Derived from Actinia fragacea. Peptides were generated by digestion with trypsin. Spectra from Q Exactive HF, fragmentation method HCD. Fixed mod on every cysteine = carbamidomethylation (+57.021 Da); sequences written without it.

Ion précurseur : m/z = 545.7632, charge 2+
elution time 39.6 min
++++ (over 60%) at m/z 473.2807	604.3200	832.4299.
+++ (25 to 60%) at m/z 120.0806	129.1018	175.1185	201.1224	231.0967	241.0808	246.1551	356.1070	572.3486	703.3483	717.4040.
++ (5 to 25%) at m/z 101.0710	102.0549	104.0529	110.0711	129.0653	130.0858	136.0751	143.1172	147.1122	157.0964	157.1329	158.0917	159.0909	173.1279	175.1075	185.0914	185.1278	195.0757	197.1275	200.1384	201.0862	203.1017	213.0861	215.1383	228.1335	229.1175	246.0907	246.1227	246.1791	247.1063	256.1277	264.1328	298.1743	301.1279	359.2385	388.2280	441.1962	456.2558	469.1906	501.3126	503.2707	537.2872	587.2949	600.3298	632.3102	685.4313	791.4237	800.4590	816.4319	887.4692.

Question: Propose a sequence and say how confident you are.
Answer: EEDLMNIAR (prob. 0.99)

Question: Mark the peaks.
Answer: {"604.32": "y5", "473.28": "y4", "832.43": "y7", "175.12": "y1", "356.11": "b3-18", "241.08": "b2-18", "201.12": "int. DL-28", "717.40": "y6", "231.10": "a2", "246.16": "y2", "102.05": "a1", "359.24": "y3", "157.13": "int. IA-28", "229.12": "int. DL", "104.05": "imm(M)", "469.19": "b4-18", "228.13": "int. NI", "185.13": "int. IA", "200.14": "int. NI-28", "456.26": "y4-17", "587.29": "y5-17", "158.09": "y1-17", "246.09": "int. MN"}

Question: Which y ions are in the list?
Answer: y1, y2, y3, y4, y5, y6 and y7.

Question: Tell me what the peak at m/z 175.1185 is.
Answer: You are looking at y1 at m/z 175.1185, which corresponds to the last residue (R), charge 1+.

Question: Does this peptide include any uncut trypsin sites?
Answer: The peptide contains none.

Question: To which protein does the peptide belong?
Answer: T-complex protein 1 subunit beta (LOC116289398, A0A6P8HHW9, Actinia tenebrosa), residues 154 to 162.